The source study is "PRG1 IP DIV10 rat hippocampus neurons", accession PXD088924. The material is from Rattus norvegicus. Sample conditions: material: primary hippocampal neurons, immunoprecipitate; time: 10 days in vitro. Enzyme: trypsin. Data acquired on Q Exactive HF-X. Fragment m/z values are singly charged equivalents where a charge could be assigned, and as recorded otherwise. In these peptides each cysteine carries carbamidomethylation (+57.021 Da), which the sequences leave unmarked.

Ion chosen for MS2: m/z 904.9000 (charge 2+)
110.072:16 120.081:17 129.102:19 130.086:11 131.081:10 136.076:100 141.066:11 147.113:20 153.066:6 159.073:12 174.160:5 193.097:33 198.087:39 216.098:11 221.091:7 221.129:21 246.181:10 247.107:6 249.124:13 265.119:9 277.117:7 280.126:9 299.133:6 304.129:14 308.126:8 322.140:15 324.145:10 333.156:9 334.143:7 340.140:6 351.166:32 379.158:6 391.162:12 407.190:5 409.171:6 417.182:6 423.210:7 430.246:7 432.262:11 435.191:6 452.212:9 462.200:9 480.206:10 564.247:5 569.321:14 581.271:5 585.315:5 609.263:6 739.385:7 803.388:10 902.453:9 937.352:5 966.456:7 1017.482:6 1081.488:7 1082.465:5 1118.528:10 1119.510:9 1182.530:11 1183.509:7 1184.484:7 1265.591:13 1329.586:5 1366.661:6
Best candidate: ASGYTFTDYAM(diox)HWVK
Est. probability: 90%
Close rivals: none
PTMs: dioxidation on M11; Elemental formula: C83H113N19O25S; Calculated mass: 1807.7876 Da; Mass error: -1.2 ppm; Bonds covered: 12 of 14; Residues whose order the peaks leave open: A1-S2, A10-M11
Matched peaks:
110.072: H immonium
120.081: F immonium
129.102: y1-18
130.086: y1-17
131.081: a2
136.076: Y immonium
141.066: b2-18
147.113: y1
159.073: b2
193.097: internal-GY-28
198.087: b3-18
216.098: b3
221.091: internal-GY
221.129: internal-TF-28
246.181: y2
247.107: internal-YT-18
249.124: internal-TF
265.119: internal-YT
304.129: internal-GYT-18
308.126: internal-SGY
322.140: internal-GYT
324.145: internal-HW
351.166: a4
379.158: b4
409.171: internal-SGYT
432.262: y3
452.212: a5
462.200: b5-18
480.206: b5
569.321: y4
609.263: b6-18
803.388: y6
966.456: y7
1081.488: y8
1182.530: y9
1329.586: y10